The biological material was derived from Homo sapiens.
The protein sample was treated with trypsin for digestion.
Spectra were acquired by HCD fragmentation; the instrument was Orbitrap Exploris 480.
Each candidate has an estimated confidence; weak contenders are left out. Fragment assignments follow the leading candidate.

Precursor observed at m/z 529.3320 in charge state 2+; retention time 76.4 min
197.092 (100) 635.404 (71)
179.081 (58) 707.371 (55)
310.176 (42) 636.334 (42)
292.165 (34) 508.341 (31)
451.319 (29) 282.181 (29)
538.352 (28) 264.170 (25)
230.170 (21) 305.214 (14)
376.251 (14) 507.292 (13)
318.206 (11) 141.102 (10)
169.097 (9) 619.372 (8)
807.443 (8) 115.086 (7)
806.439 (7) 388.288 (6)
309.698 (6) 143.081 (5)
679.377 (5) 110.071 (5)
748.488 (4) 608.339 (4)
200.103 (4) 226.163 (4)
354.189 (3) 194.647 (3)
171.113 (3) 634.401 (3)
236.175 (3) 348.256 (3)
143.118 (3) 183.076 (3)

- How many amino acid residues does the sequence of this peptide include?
  Residue count: 7.

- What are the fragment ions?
  451.32 y1
538.35 y2
635.40 y3
748.49 y4
310.18 b3
292.17 b3-H2O
282.18 a3
305.21 cleaved tag

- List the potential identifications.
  {"(ac)-GLPLPSK(tmtpro)": 0.85, "(ac)-GPLLPSK(tmtpro)": 0.15}

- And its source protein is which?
  Isoform 3 of Zinc finger protein 17 (ZNF17, P17021-3), residues 2 to 8.

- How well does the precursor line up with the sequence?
  Theoretical m/z 529.3325; mass error -0.9 ppm.